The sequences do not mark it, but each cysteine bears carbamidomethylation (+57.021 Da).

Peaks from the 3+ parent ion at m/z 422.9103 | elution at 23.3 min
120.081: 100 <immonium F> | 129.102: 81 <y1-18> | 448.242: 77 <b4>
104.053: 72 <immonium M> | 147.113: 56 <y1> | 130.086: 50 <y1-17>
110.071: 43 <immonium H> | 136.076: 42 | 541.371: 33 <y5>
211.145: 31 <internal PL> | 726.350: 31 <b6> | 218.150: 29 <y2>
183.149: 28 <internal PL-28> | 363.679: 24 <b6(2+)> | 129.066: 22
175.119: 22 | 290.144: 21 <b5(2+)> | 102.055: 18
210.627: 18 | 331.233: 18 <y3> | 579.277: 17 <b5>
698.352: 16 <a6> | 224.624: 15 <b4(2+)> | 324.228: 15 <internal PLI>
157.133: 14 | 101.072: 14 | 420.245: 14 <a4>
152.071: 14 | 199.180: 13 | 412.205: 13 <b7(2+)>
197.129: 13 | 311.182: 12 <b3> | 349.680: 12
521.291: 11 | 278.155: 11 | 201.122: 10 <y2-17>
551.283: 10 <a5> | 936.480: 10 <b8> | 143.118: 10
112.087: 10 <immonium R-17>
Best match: RPGHMFPLIAK
Match confidence: 0.99
Modifications: none; Formula: C59H95N17O12S; Calculated monoisotopic mass: 1265.7067 Da; Explained intensity: 78%; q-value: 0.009; Source protein: Riboflavin biosynthesis protein RibBA (ribA, B0MBI9); Neutral mass: 1265.709 Da; Order taken from the database: R1-G3

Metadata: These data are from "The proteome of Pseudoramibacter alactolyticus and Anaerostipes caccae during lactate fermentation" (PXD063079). The study's record names Anaerostipes caccae and Pseudoramibacter alactolyticus. Recorded for this sample: material: cells; time: mid-exponential phase. Proteins were proteolysed with trypsin. The spectra come from Q Exactive, and fragmentation was by HCD.